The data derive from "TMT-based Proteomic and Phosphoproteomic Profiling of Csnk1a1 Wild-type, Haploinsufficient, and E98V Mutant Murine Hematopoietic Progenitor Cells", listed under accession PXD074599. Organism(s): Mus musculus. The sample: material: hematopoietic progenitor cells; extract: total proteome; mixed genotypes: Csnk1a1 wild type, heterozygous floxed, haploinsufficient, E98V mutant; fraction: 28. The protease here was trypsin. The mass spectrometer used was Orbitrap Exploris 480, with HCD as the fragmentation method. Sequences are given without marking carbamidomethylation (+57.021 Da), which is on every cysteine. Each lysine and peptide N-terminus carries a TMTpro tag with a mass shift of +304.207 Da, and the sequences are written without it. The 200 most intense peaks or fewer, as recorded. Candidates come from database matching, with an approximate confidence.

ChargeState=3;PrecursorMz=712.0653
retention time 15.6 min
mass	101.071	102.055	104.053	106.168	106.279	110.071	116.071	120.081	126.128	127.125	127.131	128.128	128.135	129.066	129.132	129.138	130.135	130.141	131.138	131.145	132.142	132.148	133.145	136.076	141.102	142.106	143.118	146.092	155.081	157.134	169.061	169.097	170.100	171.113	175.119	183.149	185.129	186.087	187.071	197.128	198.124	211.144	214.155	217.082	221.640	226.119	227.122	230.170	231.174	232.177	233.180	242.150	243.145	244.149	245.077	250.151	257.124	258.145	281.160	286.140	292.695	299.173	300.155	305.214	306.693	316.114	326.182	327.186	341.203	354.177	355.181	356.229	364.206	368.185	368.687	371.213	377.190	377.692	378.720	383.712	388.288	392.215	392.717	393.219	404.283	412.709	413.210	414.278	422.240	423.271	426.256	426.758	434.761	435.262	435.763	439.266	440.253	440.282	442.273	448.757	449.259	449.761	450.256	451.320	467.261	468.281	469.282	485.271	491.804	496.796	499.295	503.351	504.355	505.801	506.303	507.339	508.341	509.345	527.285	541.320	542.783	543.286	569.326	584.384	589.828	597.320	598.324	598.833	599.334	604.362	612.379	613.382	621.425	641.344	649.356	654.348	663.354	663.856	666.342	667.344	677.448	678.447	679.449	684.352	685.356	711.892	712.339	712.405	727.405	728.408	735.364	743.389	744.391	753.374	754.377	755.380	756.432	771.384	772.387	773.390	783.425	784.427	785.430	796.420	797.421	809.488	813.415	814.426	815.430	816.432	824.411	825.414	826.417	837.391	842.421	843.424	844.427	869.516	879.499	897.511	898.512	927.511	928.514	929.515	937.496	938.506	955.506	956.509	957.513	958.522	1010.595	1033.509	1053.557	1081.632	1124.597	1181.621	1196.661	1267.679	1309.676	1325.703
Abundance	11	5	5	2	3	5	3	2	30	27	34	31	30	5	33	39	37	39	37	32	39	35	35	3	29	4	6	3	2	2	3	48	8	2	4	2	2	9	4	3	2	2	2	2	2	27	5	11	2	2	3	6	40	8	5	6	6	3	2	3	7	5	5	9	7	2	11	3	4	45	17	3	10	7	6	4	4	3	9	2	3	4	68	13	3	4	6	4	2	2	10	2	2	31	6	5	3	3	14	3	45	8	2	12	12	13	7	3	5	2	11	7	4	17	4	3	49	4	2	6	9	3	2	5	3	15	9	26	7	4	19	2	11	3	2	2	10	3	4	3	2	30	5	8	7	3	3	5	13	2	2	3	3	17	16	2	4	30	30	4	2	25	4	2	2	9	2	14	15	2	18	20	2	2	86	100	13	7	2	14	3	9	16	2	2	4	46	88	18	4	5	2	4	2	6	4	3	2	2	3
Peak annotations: y1 (451.320), y2 (508.341), y3 (621.425), y4 (678.447), y5 (809.488), y7 (1053.557), y7(2+) (527.285), y8 (1124.597), b1 (442.273), b1(2+) (221.640), b2 (499.295), b2(2+) (250.151), b3 (612.379), b3(2+) (306.693), b4 (727.405), b4(2+) (364.206), b5 (784.427), b5(2+) (392.717), b6 (897.511), b6(2+) (449.259), b7 (1010.595), b7(2+) (505.801), b8 (1081.632), b8(2+) (541.320), b9 (1196.661), b9(2+) (598.833), b10 (1325.703), b10(2+) (663.354), b5-18(2+) (383.712), b6-18 (879.499), b6-18(2+) (440.253), b7-18(2+) (496.796), b9-18(2+) (589.828), b10-18(2+) (654.348), a1 (414.278), a3 (584.384), a5 (756.432), a6 (869.516), int. GLN[Deamidated] (286.140), int. LAD (300.155), int. ADE (316.114), imm. E (102.055), imm. M (104.053), imm. H (110.071), cleaved tag (305.214), tag reporter (126.128), tag reporter (127.125), tag reporter (127.131), tag reporter (128.128), tag reporter (128.135), tag reporter (129.132), tag reporter (129.138), tag reporter (130.135), tag reporter (130.141), tag reporter (131.138), tag reporter (131.145), tag reporter (132.142), tag reporter (132.148), tag reporter (133.145), b5(2+) iso1 (393.219), b6(2+) iso1 (449.761), b7(2+) iso1 (506.303), y2 iso1 (509.345), b9(2+) iso1 (599.334), b3 iso1 (613.382), b10(2+) iso1 (663.856), y4 iso1 (679.449), b4 iso1 (728.408), b5 iso1 (785.430), b6 iso1 (898.512)
Proposed peptide: HGLN[Deamidated]GILADEMGLGK, probability 99%
PTMs: deamidation on N4
Molecular formula: C81[13C]14H158N20[15N]4O28S
Calculated mass: 2133.1749 Da
Error: -0.4 ppm
Matched intensity: 46%
Cleavages seen: 14 of 14
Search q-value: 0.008
Organism: Mus musculus
Neutral mass: 2133.174 Da